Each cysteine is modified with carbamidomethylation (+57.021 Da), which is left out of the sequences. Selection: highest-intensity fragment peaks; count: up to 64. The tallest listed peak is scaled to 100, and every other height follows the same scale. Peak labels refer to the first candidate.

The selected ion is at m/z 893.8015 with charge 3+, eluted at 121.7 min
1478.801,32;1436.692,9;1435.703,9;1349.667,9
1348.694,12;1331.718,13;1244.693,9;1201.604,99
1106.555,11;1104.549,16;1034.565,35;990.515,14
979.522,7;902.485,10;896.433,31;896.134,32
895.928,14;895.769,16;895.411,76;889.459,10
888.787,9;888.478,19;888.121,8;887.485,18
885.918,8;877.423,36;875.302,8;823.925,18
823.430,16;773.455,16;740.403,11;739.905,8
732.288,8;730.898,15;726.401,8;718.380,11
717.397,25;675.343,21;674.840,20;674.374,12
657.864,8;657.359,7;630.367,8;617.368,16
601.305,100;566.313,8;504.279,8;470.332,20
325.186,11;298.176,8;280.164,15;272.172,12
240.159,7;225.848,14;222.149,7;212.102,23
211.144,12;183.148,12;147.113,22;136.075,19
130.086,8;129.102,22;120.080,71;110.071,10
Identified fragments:
- 147.113: y1
- 470.332: y4
- 630.367: y5
- 717.397: y6
- 877.423: y7
- 990.515: y8
- 1104.549: y9
- 1201.604: y10
- 601.305: y10++
- 1348.694: y11
- 674.840: y11++
- 1435.703: y12
- 823.430: y14++
- 504.279: b4
- 617.368: b5
- 674.374: b6
- 773.455: b7
- 887.485: b8
- 1034.565: b9
- 566.313: b10++
- 1244.693: b11
- 1331.718: b12
- 1478.801: b13
- 739.905: b13++
- 129.102: y1-H2O
- 130.086: y1-NH3
- 657.359: b6-NH3
- 657.864: b12-NH3++
- 730.898: b13-H2O++
- 888.121: p-NH3+++
- 183.148: int. PL-CO
- 211.144: int. PL
- 212.102: int. PN
- 280.164: int. PLS-H2O
- 298.176: int. PLS
- 325.186: int. PNL
- 120.080: imm F
- 675.343: y11++ M+1
- 740.403: b13++ M+1
- 823.925: y14++ M+1
Candidate: KDFLLGVNFPLSFPNLCSCPLLK, 0.99
Molecular formula: C125H195N29O32S2; Mass error: -5.1 ppm; Matched intensity: 70%; Bonds covered: 17 of 22; Species: Homo sapiens; Peptide ends: one end was not made by the enzyme

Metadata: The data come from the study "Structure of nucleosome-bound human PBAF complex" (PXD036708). Taxon: Homo sapiens. Protease used: trypsin. Run on Q Exactive, fragmented with HCD.